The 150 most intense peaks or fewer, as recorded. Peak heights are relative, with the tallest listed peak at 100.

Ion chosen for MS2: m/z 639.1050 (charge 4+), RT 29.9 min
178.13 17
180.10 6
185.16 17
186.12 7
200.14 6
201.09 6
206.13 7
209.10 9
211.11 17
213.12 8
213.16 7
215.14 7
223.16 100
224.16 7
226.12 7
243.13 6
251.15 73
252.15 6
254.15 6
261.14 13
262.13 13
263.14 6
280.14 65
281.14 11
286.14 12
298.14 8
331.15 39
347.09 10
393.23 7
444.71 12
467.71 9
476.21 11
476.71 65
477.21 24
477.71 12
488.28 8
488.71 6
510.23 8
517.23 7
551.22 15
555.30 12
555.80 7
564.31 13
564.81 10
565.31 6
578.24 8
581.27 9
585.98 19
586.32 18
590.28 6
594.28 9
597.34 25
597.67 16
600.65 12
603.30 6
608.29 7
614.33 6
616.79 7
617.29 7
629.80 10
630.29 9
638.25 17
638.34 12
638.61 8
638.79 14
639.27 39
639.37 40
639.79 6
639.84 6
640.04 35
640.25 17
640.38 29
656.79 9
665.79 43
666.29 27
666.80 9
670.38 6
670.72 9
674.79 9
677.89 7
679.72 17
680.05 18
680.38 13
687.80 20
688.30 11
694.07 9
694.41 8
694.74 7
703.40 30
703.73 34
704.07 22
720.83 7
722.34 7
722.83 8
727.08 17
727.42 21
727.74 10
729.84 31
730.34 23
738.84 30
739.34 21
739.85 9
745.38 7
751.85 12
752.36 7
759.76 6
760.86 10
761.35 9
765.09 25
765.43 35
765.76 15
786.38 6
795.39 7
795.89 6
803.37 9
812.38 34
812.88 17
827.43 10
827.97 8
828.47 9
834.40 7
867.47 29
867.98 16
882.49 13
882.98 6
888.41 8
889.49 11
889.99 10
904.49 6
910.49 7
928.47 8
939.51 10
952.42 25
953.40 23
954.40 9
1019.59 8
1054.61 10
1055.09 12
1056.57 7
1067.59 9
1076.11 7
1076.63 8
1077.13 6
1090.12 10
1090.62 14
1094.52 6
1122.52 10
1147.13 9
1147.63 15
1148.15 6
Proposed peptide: ELLREGETKAVKTVRTPGAAANLE (0.90)
Modified residues: none | Error: -0.5 ppm | Share of listed intensity explained: 19% | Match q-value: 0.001 | From protein: Alpha-1B-glycoprotein (A1BG, P04217) | Protein positions: 433-456 | Order not shown by the fragments: E1-L2, L3-E7, V11-K12, T13-A19, L23-E24
Annotation:
m/z 261.14: y2
m/z 243.13: b2
m/z 827.43: b7
m/z 928.47: b8
m/z 1056.57: b9
m/z 564.31: b10^2+
m/z 677.89: b12^2+
m/z 679.72: b19^3+
m/z 1054.61: b20^2+
m/z 703.40: b20^3+
m/z 1090.12: b21^2+
m/z 727.08: b21^3+
m/z 1147.13: b22^2+
m/z 765.09: b22^3+
m/z 1147.63: y22-NH3^2+
m/z 555.30: b10-H2O^2+
m/z 215.14: a2
m/z 555.80: b10-H2O^2+ 13C
m/z 564.81: b10^2+ 13C
m/z 680.05: b19^3+ 13C
m/z 680.38: b19^3+ 13C2
m/z 703.73: b20^3+ 13C
m/z 704.07: b20^3+ 13C2
m/z 727.42: b21^3+ 13C
m/z 727.74: b21^3+ 13C2
m/z 765.43: b22^3+ 13C
m/z 765.76: b22^3+ 13C2
m/z 1090.62: b21^2+ 13C

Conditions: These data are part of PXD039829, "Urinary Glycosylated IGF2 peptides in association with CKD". The analysed material came from Homo sapiens. Recorded for this sample: material: urine; method: CE-MS/MS, Orbitrap Velos, positive mode, HCD. Digestion enzyme: none used.